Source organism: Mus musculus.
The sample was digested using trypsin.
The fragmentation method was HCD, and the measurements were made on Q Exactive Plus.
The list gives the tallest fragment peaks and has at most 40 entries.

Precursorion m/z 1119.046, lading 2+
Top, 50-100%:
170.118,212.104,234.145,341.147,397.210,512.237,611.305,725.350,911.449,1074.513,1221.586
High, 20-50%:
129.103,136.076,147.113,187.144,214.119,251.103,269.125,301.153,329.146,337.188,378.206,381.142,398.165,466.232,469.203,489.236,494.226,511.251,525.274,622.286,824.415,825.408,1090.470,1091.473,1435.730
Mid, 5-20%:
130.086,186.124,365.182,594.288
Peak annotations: {"129.10": "y1-H2O", "130.09": "y1-NH3", "136.08": "Y immonium", "147.11": "y1", "186.12": "internal-VN-CO", "212.10": "internal-PN", "214.12": "internal-VN", "234.15": "y2", "251.10": "internal-YS", "269.13": "internal-GPN", "301.15": "internal-SVN", "329.15": "internal-NVD", "341.15": "internal-PNE", "365.18": "b4-NH3", "378.21": "internal-YK[hydroxyisobutyryl]", "397.21": "y3", "398.17": "internal-GPNE", "469.20": "internal-PNEQ", "494.23": "b5-NH3", "511.25": "b5", "512.24": "y4", "525.27": "internal-YK[hydroxyisobutyryl]F", "611.31": "y5", "622.29": "b6-NH3", "725.35": "y6", "824.42": "y7", "911.45": "y8", "1074.51": "y9", "1221.59": "y10"}
Putative IDs:
- LGPNEQYK[hydroxyisobutyryl]FYSVNVDYSK - fairly confident
Modified residues: hydroxyisobutyrylation on K8
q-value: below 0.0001
Measured neutral mass: 2236.077 Da
Stretches of unproven order: L1-E5, Q6-K8